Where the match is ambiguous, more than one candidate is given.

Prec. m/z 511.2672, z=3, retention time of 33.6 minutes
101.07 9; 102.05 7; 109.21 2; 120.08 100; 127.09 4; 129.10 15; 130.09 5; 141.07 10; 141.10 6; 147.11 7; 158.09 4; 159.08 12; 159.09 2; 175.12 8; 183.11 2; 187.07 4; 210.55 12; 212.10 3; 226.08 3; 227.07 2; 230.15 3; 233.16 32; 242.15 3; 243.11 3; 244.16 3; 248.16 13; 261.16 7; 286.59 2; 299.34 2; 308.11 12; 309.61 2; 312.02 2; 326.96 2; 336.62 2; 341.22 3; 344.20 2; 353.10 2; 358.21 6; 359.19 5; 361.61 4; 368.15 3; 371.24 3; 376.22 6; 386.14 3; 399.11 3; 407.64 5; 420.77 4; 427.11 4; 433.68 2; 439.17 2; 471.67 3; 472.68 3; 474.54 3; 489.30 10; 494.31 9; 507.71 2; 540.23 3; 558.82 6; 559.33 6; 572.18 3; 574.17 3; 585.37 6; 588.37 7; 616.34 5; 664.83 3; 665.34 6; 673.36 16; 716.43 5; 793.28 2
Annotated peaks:
y1+: 175.12
y5+: 585.37
y6++: 371.24
y7++: 420.77
y8++: 494.31
y9++: 558.82
y10++: 616.34
y11++: 673.36
b2+: 187.07
y1-NH3+: 158.09
b4-NH3+: 399.11
a2+: 159.08
imm E: 102.05
imm F: 120.08
y9++ isotope: 559.33
Sequences that fit: {"GENDEFVRPTVIR": "very high"}
Elemental formula: C66H106N20O22
Observed mass: 1530.780 Da
Order not shown by the fragments: G1-E2, P9-I12

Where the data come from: Protein cleavage by trypsin. Spectra from Q Exactive HF-X.